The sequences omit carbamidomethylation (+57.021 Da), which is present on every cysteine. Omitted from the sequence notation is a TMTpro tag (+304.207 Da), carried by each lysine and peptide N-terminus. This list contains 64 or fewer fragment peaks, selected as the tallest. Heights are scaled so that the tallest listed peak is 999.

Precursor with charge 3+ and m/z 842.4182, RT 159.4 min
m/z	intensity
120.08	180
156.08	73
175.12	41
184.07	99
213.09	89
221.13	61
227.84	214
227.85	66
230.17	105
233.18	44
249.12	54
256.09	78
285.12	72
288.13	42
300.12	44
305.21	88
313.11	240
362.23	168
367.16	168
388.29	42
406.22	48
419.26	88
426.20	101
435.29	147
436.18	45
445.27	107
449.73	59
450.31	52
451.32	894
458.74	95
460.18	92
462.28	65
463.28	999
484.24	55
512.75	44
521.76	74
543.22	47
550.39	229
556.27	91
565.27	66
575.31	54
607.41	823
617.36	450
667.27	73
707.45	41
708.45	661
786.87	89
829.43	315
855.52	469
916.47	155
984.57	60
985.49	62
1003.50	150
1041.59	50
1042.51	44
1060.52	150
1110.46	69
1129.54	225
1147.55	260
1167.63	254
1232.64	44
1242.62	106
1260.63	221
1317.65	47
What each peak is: 451.32 y1 | 550.39 y2 | 607.41 y3 | 708.45 y4 | 855.52 y5 | 984.57 y6 | 1041.59 y7 | 362.23 b1 | 463.28 b2 | 617.36 b4 | 829.43 b6 | 916.47 b7 | 1003.50 b8 | 1060.52 b9 | 1147.55 b10 | 1260.63 b11 | 1317.65 b12 | 419.26 y5-H2O 2+ | 1167.63 y9-H3PO4 | 445.27 b2-H2O | 985.49 b8-H2O | 1042.51 b9-H2O | 1129.54 b10-H2O | 1242.62 b11-H2O | 435.29 a2 | 1232.64 a11 | 213.09 int(PD) | 221.13 int(FT-CO) | 249.12 int(FT) | 300.12 int(PDS) | 367.16 int(PGPD) | 120.08 F immonium | 305.21 intact tag
Putative peptide: GTPGPDSSGSLGS(ph)GEFTGVK, 99%
Chemical formula: C93[13C]14H172N23[15N]4O40P | Monoisotopic mass: 2524.2344 Da | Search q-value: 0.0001 | Species: Homo sapiens | Neutral mass: 2524.233 Da

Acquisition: The sample is from Homo sapiens. Sample conditions: method: TMTpro 18-plex, Orbitrap HCD MS2. Protease for the digest: trypsin. Peptides were fragmented with HCD.